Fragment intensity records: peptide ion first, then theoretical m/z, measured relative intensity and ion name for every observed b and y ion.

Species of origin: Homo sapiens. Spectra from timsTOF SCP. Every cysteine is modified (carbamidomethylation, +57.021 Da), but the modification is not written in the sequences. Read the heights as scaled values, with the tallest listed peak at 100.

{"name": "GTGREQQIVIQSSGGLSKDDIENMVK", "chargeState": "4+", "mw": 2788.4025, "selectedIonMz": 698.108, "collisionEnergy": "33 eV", "mz_array": [372.199,377.222,379.183,435.725,485.259,491.265,501.242,541.801,589.790,605.831,620.307,629.300,646.332,649.347,674.842,703.353,733.391,746.869,757.359,790.385,848.418,854.415,870.443,910.957,960.491,963.445,969.511,971.503,1017.033,1082.595,1091.540,1291.656,1405.699], "intensity_array": [29.4,31.1,84.5,49.5,50.1,38.2,47.9,53.1,28.1,41.7,25.2,35.6,25.6,31.4,34.3,36.9,24.9,32.0,51.8,53.7,12.9,93.2,47.2,100.0,33.3,7.1,27.8,28.1,30.7,13.3,16.8,3.2,23.3], "annotation": ["b4+","y3+","b7++","b8++","b9++","y4+","b5+","b10++","y10++","b11++","y5+","b6+","y11++","b12++","y12++","y13++","y6+","y14++","b7+","y15++","y7+","y16++","b8+","y17++","y18++","y8+","b9+","b19++","y19++","b10+","y9+","y11+","y13+"]}

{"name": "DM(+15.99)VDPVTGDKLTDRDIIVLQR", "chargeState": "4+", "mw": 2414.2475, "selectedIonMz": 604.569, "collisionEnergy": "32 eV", "mz_array": [416.262,506.817,515.330,671.396,735.444,871.992,970.052], "intensity_array": [38.7,64.6,42.0,92.7,82.0,100.0,50.7], "annotation": ["y3+","y8++","y4+","y11++","y12++","y15++","y17++"]}

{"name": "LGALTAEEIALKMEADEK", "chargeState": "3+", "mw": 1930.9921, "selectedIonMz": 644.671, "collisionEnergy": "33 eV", "mz_array": [242.150,276.155,355.234,391.182,456.282,462.219,517.763,527.319,574.305,591.262,638.826,703.348,722.303,738.866,785.404,789.390,845.932,850.398,881.451,909.961,963.482,1034.519,1147.603], "intensity_array": [100.0,41.7,28.9,51.6,71.6,61.9,95.4,4.6,95.9,55.2,52.1,90.2,38.1,95.4,41.7,63.9,66.5,82.0,42.3,35.1,48.5,39.2,53.1], "annotation": ["b3+","y2+","b4+","y3+","b5+","y4+","y9++","b6+","y10++","y5+","y11++","y12++","y6+","y13++","b8+","y14++","y15++","y7+","y16++","y17++","y8+","y9+","y10+"]}

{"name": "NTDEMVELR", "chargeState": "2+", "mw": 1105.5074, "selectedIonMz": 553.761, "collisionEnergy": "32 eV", "mz_array": [216.098,288.203,331.125,417.246,460.167,516.314,591.208,647.354,690.276,776.397,891.424,992.472], "intensity_array": [14.5,43.1,7.9,75.2,14.3,100.0,12.5,99.4,13.1,53.9,98.1,12.8], "annotation": ["b2+","y2+","b3+","y3+","b4+","y4+","b5+","y5+","b6+","y6+","y7+","y8+"]}

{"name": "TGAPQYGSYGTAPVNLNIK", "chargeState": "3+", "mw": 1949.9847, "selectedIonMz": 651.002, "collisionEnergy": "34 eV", "mz_array": [230.114,399.248,434.766,487.324,601.367,675.310,700.435,797.488,861.446,925.405,1083.474], "intensity_array": [36.2,100.0,24.5,38.0,41.7,11.7,50.9,54.0,67.5,36.2,57.7], "annotation": ["b3+","y7++","y8++","y4+","y5+","b7+","y6+","y7+","y16++","b9+","b11+"]}

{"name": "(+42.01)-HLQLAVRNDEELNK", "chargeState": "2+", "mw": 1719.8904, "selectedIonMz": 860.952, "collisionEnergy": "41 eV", "mz_array": [261.156,374.240,503.282,632.325,704.409,747.352,860.510,861.395,1017.496,1089.580], "intensity_array": [85.1,76.0,56.2,54.5,39.7,100.0,47.1,61.1,44.6,62.0], "annotation": ["y2+","y3+","y4+","y5+","b6+","y6+","b7+","y7+","y8+","b9+"]}